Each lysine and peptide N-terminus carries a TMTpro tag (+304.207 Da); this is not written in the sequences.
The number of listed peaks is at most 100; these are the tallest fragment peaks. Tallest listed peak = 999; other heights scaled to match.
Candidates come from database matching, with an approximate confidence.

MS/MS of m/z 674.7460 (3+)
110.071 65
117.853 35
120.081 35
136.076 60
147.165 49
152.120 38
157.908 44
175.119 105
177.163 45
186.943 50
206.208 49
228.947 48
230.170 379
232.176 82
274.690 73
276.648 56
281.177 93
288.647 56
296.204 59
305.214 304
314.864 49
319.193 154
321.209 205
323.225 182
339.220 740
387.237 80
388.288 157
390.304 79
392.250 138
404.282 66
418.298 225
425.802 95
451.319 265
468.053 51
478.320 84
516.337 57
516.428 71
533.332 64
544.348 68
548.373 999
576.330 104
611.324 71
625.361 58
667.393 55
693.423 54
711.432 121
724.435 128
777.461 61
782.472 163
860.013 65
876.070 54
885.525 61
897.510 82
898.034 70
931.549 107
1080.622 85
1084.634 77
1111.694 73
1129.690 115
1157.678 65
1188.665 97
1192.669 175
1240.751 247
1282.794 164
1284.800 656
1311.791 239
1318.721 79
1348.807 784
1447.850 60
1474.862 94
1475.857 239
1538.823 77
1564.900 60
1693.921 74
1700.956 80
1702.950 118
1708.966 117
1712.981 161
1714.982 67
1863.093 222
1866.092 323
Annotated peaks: 451.32 -> y1 +K; 548.37 -> y2 +P; 274.69 -> y2++; 711.43 -> y3 +Y; 782.47 -> y4 +A; 418.30 -> b1 +L; 425.80 -> b2++ +K; 1240.75 -> b5 +QFD; 1311.79 -> b6 +A; 1474.86 -> b7 +Y; 693.42 -> y3-H2O; 390.30 -> a1; 120.08 -> immonium F; 136.08 -> immonium Y; 305.21 -> whole tag
Peptide call: LKQFDAYPK [0.99]
Modifications: only the fixed ones; Molecular formula: C77[13C]21H155N15[15N]6O23; Error: +1.5 ppm; Cleavages seen: 6 of 8; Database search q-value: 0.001; Order not fixed by the main ion series: Q3-D5

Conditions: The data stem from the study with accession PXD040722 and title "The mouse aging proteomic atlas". The sample is from Mus musculus. Sample conditions: strain: C57BL/6J; genotype: wild type; mixed in run: ages 6, 15, 24 and 30 months. The proteins were cleaved with trypsin. Mass spectrometer used: Orbitrap Fusion Lumos.